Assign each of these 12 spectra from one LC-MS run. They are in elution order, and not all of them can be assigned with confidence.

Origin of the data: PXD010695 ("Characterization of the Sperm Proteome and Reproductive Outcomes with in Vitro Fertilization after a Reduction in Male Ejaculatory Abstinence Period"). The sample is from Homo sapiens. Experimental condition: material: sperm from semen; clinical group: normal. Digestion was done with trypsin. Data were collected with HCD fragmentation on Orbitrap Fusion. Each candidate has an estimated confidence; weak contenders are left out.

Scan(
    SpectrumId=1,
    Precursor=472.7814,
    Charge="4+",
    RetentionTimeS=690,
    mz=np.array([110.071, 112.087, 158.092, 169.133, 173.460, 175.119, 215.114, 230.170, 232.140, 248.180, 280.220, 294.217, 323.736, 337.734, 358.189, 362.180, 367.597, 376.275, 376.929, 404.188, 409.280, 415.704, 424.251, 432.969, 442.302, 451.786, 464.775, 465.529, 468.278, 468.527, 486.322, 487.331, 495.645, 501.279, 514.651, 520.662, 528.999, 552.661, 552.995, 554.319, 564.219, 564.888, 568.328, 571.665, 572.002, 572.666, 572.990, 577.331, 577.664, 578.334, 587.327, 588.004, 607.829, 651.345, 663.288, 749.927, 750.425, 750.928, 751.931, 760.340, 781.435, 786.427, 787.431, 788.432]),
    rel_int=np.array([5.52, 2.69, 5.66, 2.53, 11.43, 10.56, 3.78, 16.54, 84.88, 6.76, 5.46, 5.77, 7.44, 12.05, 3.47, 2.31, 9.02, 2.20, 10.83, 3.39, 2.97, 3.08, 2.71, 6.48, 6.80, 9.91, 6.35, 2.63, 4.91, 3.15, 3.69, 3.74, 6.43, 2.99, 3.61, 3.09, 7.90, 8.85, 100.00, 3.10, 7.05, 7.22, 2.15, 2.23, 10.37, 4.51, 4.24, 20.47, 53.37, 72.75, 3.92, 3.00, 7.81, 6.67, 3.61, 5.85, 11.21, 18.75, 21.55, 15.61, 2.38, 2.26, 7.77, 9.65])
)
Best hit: [+229.1629]-K[+229.1629]SPK[+229.1629]PVC[+57.0215]GN[+0.9840]GR [0.99]
Theoretical neutral mass: 1887.0969 Da
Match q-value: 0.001
Observed mass: 1887.096 Da
Fragment matches: y1 +R (175.119), y2 +G (232.140), y4 +GN[+0.9840] (404.188), y5 +C[+57.0215] (564.219), y6 +V (663.288), y7 +P (760.340), y9^2+ +PK[+229.1629] (607.829), y10^2+ +S (651.345), b1^2+ +[+229.1629]-K[+229.1629] (294.217), b2^2+ +S (337.734), b4^2+ +PK[+229.1629] (564.888), b4^3+ (376.929), b5^3+ +P (409.280), b6^3+ +V (442.302), b7^3+ +C[+57.0215] (495.645), b8^3+ +G (514.651), b9^3+ +N[+0.9840] (552.995), b10^3+ +G (572.002), y1-17 (158.092), y2-17 (215.114), precursor-18^4+ (468.278), precursor-17^4+ (468.527), immonium R-17 (112.087), cleaved tag (230.170)

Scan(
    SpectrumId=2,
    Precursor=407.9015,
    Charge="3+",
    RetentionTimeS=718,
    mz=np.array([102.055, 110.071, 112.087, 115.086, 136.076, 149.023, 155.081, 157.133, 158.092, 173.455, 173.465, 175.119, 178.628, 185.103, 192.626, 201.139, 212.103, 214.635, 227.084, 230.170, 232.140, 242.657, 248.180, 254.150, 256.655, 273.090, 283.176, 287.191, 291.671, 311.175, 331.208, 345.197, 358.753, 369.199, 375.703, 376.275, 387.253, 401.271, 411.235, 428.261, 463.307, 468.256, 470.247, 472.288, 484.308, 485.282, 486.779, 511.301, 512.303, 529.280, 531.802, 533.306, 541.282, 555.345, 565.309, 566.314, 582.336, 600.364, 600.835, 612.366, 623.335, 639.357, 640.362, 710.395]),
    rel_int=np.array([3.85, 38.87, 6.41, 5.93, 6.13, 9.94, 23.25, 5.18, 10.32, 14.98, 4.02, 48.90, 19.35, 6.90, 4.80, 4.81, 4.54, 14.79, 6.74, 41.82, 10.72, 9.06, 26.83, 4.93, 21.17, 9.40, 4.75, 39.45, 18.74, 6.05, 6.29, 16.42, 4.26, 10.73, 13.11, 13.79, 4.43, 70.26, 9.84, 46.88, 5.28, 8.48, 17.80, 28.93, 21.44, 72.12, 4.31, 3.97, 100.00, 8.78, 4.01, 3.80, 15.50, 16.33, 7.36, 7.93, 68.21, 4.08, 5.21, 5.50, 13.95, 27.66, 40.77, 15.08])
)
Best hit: [+229.1629]-GPQAGPGPGVR [0.99]
Theoretical neutral mass: 1220.6829 Da
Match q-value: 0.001
Observed mass: 1220.683 Da
Fragment matches: y1 +R (175.119), y3 +GV (331.208), y4 +P (428.261), y4^2+ (214.635), y5 +G (485.282), y6 +P (582.336), y6^2+ (291.671), y7 +G (639.357), y8 +A (710.395), y10^2+ +PQ (468.256), b1 +[+229.1629]-G (287.191), b3 +PQ (512.303), b5 +AG (640.362), y1-17 (158.092), y4-17 (411.235), y6-17 (565.309), b4-17 (566.314), b5-17 (623.335), a3 (484.308), a5 (612.366), int GP (155.081), int GPG (212.103), int PGV (254.150), immonium R-17 (112.087), cleaved tag (230.170)

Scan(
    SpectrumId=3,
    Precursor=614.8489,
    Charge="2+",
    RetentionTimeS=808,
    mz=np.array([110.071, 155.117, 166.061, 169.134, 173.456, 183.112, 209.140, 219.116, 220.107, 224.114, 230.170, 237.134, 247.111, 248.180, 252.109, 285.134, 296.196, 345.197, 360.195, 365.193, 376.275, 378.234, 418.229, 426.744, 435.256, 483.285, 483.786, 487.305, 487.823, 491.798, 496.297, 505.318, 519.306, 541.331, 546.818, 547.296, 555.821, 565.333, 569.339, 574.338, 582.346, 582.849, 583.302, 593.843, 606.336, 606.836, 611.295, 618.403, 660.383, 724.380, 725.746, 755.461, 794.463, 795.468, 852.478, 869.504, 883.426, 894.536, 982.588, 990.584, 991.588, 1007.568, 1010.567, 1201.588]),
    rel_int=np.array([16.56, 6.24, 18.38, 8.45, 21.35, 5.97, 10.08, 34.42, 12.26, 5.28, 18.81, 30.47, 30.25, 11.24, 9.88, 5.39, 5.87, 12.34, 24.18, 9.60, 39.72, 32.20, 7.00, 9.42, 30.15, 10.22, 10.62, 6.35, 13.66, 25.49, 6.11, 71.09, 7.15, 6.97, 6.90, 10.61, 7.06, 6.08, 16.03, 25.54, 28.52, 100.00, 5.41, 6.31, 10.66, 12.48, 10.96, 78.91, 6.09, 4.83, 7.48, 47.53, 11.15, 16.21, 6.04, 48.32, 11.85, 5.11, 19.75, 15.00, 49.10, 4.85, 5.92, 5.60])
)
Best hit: M[+15.9949]VINHLEK[+229.1629] [0.99]
Theoretical neutral mass: 1227.6848 Da
Observed mass: 1227.683 Da
Fragment matches: y1 +K[+229.1629] (376.275), y2 +E (505.318), y3 +L (618.403), y4 +H (755.461), y4^2+ (378.234), y5 +N (869.504), y5^2+ (435.256), y6 +I (982.588), y6^2+ (491.798), y7^2+ +V (541.331), b2 +M[+15.9949]V (247.111), b3 +I (360.195), b5 +NH (611.295), b6 +L (724.380), y2-18 (487.305), y5-17 (852.478), y5-17^2+ (426.744), y6-17^2+ (483.285), b2-64 (183.112), b3-64 (296.196), b5-64 (547.296), b6-64 (660.383), a2 (219.116), a5 (583.302), precursor-64^2+ (582.849), precursor-17^2+ (606.336), int NH-28 (224.114), int NH (252.109), int INH (365.193), immonium H (110.071), cleaved tag (230.170), y6-17^2+ isotope (483.786), precursor-17^2+ isotope (606.836)

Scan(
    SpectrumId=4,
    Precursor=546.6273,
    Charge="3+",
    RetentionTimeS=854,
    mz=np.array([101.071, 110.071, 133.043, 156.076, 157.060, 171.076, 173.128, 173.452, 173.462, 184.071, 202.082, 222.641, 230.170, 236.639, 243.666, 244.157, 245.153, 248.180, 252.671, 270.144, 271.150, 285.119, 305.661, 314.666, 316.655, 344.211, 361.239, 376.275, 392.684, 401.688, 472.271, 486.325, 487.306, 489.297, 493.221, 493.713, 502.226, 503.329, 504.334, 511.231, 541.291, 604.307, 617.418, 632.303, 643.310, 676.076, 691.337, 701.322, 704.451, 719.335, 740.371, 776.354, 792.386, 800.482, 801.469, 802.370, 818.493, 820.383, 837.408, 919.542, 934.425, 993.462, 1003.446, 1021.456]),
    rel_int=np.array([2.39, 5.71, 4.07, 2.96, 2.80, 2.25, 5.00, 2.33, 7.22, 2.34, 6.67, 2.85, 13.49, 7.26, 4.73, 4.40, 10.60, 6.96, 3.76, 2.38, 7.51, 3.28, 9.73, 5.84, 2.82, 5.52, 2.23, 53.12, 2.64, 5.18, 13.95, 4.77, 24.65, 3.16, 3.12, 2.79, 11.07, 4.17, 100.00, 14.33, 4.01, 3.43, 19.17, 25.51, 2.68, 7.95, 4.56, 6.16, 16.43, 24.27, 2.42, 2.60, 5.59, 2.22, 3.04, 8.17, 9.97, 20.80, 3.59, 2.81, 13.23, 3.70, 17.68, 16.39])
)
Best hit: [+229.1629]-NQC[+57.0215]STNSLQK[+229.1629] [0.99]
Theoretical neutral mass: 1636.8608 Da
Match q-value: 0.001
Observed mass: 1636.860 Da
Fragment matches: y1 +K[+229.1629] (376.275), y2 +Q (504.334), y2^2+ (252.671), y3 +L (617.418), y4 +S (704.451), y5 +N (818.493), y6 +T (919.542), b1 +[+229.1629]-N (344.211), b2 +Q (472.271), b3 +C[+57.0215] (632.303), b4 +S (719.335), b5 +T (820.383), b6 +N (934.425), b7 +S (1021.456), y2-18 (486.325), y2-17 (487.306), y2-17^2+ (244.157), y5-18 (800.482), y5-17 (801.469), b4-18 (701.322), b5-18 (802.370), b7-18 (1003.446), a3 (604.307), a4 (691.337), a5 (792.386), a7 (993.462), int NS-18 (184.071), int NS (202.082), immonium Q (101.071), immonium C(cam) (133.043), cleaved tag (230.170)

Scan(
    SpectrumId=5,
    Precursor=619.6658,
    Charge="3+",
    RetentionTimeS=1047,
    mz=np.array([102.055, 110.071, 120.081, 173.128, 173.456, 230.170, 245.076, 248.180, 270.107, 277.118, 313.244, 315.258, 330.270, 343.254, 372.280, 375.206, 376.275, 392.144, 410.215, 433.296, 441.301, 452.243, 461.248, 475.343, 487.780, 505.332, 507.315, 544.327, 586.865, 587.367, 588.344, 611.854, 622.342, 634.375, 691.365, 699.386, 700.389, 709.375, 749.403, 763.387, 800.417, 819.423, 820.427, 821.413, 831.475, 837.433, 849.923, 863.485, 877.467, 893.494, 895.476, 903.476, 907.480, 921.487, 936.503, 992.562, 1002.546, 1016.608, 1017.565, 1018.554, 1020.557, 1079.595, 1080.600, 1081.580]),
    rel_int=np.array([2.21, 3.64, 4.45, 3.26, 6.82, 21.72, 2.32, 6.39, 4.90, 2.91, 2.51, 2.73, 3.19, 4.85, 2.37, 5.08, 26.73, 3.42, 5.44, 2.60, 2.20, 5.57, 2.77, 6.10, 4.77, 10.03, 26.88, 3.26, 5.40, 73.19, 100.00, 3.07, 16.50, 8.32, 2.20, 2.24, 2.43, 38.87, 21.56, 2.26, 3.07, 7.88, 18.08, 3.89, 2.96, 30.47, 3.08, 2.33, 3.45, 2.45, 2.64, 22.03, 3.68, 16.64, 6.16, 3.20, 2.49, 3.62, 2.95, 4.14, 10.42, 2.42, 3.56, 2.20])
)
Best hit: K[+229.1629]FEDATVQSDMK[+229.1629] [0.99]
Theoretical neutral mass: 1855.9755 Da
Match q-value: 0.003
Observed mass: 1855.976 Da
Fragment matches: y1 +K[+229.1629] (376.275), y2 +M (507.315), y3 +D (622.342), y4 +S (709.375), y5 +Q (837.433), y6 +V (936.503), b2 +K[+229.1629]F (505.332), b3 +E (634.375), b4 +D (749.403), b4^2+ (375.206), b6 +AT (921.487), b6^2+ (461.248), b7 +V (1020.557), y4-18 (691.365), y5-18 (819.423), y5-18^2+ (410.215), b6-18 (903.476), b6-18^2+ (452.243), b7-18 (1002.546), a1 (330.270), a6 (893.494), a7 (992.562), int ED (245.076), int FE (277.118), int FED (392.144), immonium E (102.055), immonium F (120.081), cleaved tag (230.170)

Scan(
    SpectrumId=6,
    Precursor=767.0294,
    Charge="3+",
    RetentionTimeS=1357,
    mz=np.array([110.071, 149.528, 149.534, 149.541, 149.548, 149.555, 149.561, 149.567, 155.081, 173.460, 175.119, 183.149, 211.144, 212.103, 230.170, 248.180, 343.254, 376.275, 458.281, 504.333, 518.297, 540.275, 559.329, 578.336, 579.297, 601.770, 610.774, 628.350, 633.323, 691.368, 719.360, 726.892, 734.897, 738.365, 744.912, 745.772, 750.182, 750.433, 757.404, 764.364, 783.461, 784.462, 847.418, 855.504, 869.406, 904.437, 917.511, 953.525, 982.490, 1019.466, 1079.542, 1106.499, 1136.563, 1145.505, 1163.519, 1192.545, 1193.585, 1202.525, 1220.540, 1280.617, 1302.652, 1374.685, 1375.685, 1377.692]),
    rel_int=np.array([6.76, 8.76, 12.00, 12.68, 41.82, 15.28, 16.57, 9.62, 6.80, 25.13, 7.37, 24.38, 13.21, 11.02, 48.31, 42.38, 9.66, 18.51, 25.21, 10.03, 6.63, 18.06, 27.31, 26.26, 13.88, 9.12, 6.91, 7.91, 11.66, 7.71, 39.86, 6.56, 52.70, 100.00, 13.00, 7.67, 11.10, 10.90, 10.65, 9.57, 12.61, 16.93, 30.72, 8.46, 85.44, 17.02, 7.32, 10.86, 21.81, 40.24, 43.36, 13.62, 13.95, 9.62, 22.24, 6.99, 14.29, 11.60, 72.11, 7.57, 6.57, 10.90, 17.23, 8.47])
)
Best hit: [+229.1629]-IDTC[+57.0215]QGDSGGPLMC[+57.0215]K[+229.1629]DS [0.99]
Theoretical neutral mass: 2298.0696 Da
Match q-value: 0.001
Observed mass: 2298.066 Da
Fragment matches: y3 +K[+229.1629]DS (578.336), y4 +C[+57.0215] (738.365), y5 +M (869.406), y6 +L (982.490), y7 +P (1079.542), y7^2+ (540.275), y8 +G (1136.563), y9 +G (1193.585), y10 +S (1280.617), b1 +[+229.1629]-I (343.254), b2 +D (458.281), b3 +T (559.329), b4 +C[+57.0215] (719.360), b5 +Q (847.418), b6 +G (904.437), b7 +D (1019.466), b8 +S (1106.499), b9 +G (1163.519), b10 +G (1220.540), b9-18 (1145.505), b10-18 (1202.525), a4 (691.368), a10 (1192.545), int GP (155.081), int PL-28 (183.149), int PL (211.144), int GGP (212.103), int C[+57.0215]K[+229.1629] (518.297), int C[+57.0215]K[+229.1629]D (633.323), int MC[+57.0215]K[+229.1629]D (764.364), cleaved tag (230.170)

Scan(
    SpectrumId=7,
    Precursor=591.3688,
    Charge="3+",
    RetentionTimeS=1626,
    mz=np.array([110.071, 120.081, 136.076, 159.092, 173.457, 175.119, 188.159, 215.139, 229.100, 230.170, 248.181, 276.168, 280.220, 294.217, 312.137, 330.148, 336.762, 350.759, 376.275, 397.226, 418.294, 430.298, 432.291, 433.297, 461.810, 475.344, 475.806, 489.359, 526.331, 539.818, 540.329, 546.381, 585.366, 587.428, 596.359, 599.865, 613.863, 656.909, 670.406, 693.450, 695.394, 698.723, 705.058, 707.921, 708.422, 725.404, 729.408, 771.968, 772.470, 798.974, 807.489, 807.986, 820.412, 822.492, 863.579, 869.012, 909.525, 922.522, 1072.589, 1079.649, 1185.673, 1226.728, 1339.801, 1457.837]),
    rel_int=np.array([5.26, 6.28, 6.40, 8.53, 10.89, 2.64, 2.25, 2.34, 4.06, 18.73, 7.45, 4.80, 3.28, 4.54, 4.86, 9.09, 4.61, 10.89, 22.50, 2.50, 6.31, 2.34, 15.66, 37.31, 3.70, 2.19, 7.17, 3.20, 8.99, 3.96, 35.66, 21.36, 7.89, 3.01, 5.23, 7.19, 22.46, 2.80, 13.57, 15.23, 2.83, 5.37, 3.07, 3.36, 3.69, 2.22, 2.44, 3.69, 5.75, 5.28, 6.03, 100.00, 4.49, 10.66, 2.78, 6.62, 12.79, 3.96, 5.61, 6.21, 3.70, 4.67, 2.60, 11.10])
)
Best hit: [+229.1629]-K[+229.1629]LYSEFLGK[+229.1629] [0.99]
Theoretical neutral mass: 1771.0852 Da
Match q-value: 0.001
Observed mass: 1771.085 Da
Fragment matches: y1 +K[+229.1629] (376.275), y2 +G (433.297), y3 +L (546.381), y4 +F (693.450), y5 +E (822.492), y6 +S (909.525), y7 +Y (1072.589), y8 +L (1185.673), b1 +[+229.1629]-K[+229.1629] (587.428), b1^2+ (294.217), b2^2+ +L (350.759), b3 +Y (863.579), b3^2+ (432.291), b4^2+ +S (475.806), b5 +E (1079.649), b5^2+ (540.329), b6 +F (1226.728), b6^2+ (613.863), b7 +L (1339.801), b7^2+ (670.406), precursor-18^3+ (585.366), immonium F (120.081), immonium Y (136.076), cleaved tag (230.170)

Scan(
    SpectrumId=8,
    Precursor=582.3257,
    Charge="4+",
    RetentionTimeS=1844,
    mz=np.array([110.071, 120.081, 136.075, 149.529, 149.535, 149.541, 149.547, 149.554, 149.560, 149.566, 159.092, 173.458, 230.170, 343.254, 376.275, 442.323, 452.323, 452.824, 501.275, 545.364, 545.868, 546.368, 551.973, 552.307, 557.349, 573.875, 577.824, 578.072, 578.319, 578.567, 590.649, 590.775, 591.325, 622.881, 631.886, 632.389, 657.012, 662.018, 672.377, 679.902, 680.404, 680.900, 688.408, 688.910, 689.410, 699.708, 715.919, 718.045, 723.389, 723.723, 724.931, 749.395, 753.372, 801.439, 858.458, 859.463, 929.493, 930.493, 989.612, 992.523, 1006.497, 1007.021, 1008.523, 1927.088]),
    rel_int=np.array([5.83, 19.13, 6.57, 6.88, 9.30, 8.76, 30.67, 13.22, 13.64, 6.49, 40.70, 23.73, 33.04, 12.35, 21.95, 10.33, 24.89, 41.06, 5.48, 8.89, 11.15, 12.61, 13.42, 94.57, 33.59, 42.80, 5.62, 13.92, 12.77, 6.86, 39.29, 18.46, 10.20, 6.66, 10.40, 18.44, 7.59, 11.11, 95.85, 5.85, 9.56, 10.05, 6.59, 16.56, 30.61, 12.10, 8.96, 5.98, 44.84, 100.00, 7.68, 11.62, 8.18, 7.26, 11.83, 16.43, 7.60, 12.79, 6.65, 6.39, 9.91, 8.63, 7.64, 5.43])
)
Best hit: [+229.1629]-IVDDWANDGWGLK[+229.1629]K[+229.1629], carrying a sodium ion in place of a proton (+21.982 Da) at an undetermined site [0.90]
Observed mass: 2325.274 Da
Fragment matches: y1 +K[+229.1629] (376.275), y4^2+ +GLK[+229.1629] (452.323), y5^2+ +W (545.364), y6^2+ +G (573.875), y10^3+ (552.307), y11^3+ +D (590.649), y13^2+ +VD (992.523), y13^3+ (662.018), b1 +[+229.1629]-I (343.254), b2 +V (442.323), b3 +D (557.349), b4 +D (672.377), b5 +W (858.458), b6 +A (929.493), precursor-18^4+ (577.824), precursor-17^4+ (578.072), immonium W (159.092), cleaved tag (230.170), y5^2+ isotope (545.868), y5^2+ 2nd isotope (546.368), precursor-17^4+ isotope (578.319), precursor-17^4+ 2nd isotope (578.567)

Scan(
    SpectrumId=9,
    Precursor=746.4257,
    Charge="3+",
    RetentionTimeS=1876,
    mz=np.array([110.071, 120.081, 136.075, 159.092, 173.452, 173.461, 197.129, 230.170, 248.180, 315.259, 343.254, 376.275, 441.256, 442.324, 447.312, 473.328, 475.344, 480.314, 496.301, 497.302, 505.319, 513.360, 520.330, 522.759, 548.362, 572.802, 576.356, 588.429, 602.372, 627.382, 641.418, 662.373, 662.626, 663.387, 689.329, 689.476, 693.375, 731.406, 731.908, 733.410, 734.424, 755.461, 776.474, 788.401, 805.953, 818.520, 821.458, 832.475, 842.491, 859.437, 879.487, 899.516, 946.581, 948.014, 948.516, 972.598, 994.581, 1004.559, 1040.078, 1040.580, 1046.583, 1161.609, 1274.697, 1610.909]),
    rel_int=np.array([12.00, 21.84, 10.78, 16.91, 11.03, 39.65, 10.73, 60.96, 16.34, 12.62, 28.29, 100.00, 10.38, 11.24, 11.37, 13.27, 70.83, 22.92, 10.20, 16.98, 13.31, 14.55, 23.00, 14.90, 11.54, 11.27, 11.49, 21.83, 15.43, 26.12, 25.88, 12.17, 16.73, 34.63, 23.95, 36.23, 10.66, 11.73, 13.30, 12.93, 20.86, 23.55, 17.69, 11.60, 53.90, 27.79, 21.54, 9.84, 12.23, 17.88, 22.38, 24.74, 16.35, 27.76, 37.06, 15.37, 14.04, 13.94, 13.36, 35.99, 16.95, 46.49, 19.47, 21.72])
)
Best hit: none found
Observed mass: 2236.255 Da

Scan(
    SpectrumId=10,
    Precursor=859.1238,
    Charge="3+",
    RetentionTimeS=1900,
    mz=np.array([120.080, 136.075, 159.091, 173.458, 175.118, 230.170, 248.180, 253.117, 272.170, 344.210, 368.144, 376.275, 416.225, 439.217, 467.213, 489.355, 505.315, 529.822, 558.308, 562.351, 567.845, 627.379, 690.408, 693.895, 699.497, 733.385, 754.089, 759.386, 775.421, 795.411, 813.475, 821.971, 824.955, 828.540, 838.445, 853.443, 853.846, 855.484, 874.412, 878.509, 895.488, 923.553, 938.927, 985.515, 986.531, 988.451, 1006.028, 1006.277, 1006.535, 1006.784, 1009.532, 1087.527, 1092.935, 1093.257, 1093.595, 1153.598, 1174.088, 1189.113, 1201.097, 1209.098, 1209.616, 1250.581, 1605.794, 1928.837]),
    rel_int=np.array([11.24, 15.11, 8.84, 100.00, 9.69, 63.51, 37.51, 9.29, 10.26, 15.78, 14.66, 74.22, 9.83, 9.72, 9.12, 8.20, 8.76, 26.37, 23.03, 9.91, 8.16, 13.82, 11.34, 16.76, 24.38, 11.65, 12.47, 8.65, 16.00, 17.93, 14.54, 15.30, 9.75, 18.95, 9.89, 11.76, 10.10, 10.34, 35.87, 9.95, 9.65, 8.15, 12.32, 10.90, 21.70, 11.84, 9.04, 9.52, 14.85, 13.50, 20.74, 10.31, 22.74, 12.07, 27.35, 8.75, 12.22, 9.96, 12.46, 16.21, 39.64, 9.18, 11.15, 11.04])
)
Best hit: [+229.1629]-NVDLLSDMVQEHDEPILK[+229.1629] + a sodium ion in place of a proton (+21.982 Da) (site open) [0.40]
Observed mass: 2574.350 Da
Fragment matches: y1 +K[+229.1629] (376.275), y2 +L (489.355), y4 +PI (699.497), y5 +E (828.540), y11^2+ (795.411), y15^2+ (1009.532), b1 +[+229.1629]-N (344.210), b3 +VD (558.308), b7 (986.531), b13^2+ (874.412), b14^2+ +E (938.927), precursor-17^3+ (853.443), cleaved tag (230.170)

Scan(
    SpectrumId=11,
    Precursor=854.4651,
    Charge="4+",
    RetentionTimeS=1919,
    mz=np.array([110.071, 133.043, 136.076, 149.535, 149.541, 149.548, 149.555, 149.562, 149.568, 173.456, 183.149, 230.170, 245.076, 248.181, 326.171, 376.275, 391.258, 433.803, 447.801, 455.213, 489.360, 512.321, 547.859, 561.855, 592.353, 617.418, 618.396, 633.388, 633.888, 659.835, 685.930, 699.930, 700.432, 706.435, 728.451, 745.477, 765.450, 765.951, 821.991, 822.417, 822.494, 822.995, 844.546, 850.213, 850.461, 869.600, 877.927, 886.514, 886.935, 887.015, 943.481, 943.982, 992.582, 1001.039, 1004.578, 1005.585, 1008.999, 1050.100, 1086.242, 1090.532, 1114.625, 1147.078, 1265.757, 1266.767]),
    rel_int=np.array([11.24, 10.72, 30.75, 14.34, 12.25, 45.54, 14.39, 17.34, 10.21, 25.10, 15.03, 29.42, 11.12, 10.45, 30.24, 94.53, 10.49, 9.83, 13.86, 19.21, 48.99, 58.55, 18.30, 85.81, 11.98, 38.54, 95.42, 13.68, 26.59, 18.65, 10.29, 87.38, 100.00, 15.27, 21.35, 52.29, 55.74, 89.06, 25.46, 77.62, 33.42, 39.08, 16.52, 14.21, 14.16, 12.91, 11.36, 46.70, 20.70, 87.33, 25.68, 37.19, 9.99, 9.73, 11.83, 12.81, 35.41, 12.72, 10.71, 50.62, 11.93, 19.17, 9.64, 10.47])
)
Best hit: [+229.1629]-K[+229.1629]HGLEVIYMIEPIDEYC[+57.0215]VQQLK[+229.1629] with a sodium ion in place of a proton (+21.982 Da) (unlocalised) [0.90]
Observed mass: 3413.831 Da
Fragment matches: y1 +K[+229.1629] (376.275), y2 +L (489.360), y3 +Q (617.418), y4 +Q (745.477), y5 +V (844.546), y6 +C[+57.0215] (1004.578), y8^2+ +E[+21.9819]Y (659.835), y11^2+ +PID (822.417), y12^2+ +E (886.935), y13^2+ +I (943.481), y14^2+ +M (1008.999), y15^2+ +Y (1090.532), y16^2+ +I (1147.078), b3^2+ +[+229.1629]-K[+229.1629]HG (391.258), b4^2+ +L (447.801), b5^2+ +E (512.321), b6^2+ +V (561.855), b7^2+ +I (618.396), b8^2+ +Y (699.930), b9^2+ +M (765.450), b10^2+ +I (821.991), b11^2+ +E (886.514), y4-17 (728.451), y12-18^2+ (877.927), precursor-17^4+ (850.213), int PID (326.171), int EPID (455.213), immonium H (110.071), immonium C(cam) (133.043), immonium Y (136.076), cleaved tag (230.170), b8^2+ isotope (700.432), b9^2+ isotope (765.951), b10^2+ isotope (822.494), b10^2+ 2nd isotope (822.995), precursor-17^4+ isotope (850.461), b11^2+ isotope (887.015), y13^2+ isotope (943.982), y6 isotope (1005.585)

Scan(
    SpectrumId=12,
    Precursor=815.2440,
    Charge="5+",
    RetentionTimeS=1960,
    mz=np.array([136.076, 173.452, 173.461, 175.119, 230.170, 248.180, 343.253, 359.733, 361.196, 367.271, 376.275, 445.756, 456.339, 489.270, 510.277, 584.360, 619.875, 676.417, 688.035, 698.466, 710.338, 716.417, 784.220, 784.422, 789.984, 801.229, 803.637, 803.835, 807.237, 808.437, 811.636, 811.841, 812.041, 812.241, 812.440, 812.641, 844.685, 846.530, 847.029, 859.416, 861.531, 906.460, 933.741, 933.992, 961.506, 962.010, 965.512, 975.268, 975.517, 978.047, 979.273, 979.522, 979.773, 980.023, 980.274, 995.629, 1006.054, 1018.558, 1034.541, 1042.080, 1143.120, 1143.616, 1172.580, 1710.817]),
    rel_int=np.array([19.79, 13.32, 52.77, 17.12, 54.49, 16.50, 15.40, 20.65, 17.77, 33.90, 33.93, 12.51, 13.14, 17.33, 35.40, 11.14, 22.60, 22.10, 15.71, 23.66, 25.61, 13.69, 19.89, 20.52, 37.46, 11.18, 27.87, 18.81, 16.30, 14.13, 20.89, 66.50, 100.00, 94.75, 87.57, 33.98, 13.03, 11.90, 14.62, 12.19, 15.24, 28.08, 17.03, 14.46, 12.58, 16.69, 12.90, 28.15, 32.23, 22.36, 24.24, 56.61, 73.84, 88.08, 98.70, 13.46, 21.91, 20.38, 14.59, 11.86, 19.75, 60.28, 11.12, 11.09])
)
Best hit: [+229.1629]-K[+229.1629]LMHQAALLGGLIQDAPNYGWEVAQPVPHDWR as its M+3 isotope [0.85]
Theoretical neutral mass: 4068.1562 Da
Observed mass: 4071.184 Da (M+3 peak)
Fragment matches: y1 +R (175.119), y2 +W (361.196), y5 +PHD (710.338), y7 +PV (906.460), y28^3+ (1034.541), b6^2+ (584.360), b7^2+ +A (619.875), b8^2+ +L (676.417), b11^2+ +LGG (789.984), b12^2+ +L (846.530), immonium Y (136.076), cleaved tag (230.170), b12^2+ isotope (847.029)